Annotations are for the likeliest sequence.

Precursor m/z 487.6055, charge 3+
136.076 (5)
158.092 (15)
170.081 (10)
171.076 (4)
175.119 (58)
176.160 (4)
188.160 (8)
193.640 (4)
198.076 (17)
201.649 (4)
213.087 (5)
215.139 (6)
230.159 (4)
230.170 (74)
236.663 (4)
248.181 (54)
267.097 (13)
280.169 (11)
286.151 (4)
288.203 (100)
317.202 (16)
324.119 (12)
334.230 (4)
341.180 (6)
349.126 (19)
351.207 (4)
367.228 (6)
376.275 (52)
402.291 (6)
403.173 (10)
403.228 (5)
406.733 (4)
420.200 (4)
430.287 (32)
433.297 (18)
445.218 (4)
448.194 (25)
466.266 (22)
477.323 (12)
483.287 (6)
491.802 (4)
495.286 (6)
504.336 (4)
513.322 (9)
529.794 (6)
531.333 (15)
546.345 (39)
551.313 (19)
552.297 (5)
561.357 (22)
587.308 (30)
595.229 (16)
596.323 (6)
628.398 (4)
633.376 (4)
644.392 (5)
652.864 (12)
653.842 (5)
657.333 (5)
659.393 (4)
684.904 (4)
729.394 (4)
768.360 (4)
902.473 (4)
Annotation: 175.119 (y1) | 288.203 (y2) | 403.228 (y3) | 280.169 (y4++) | 317.202 (b1) | 430.287 (b2) | 531.333 (b3) | 659.393 (b4) | 902.473 (b6) | 529.794 (b7++) | 587.308 (b8++) | 158.092 (y1-NH3) | 657.333 (y5-NH3) | 513.322 (b3-H2O) | 402.291 (a2) | 230.170 (whole tag)
Rank 1: (+229.16)-SITQQDRDLR
Match confidence: 99%
Could also be: none in contention
Theoretical neutral mass: 1459.7946 Da
Precursor error: +0.1 ppm
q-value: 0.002
Protein: Neurobeachin (NBEA, Q8NFP9)
Taxon: Homo sapiens
Measured neutral mass: 1459.795 Da
Order not shown by the fragments: Q5-D6

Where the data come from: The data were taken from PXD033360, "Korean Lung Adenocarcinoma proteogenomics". The sample analysed here came from Homo sapiens. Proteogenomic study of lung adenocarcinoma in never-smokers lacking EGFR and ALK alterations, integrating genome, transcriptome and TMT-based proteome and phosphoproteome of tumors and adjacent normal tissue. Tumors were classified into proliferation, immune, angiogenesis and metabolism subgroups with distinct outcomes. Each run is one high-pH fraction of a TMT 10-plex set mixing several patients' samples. Sample conditions: material: lung tissue; clinical group: never-smoker lung adenocarcinoma without EGFR or ALK alteration; extract: tryptic peptides, high-pH reversed-phase fraction, global proteome; fraction: 4. Peptides were generated by digestion with trypsin. Instrument: Q Exactive, HCD.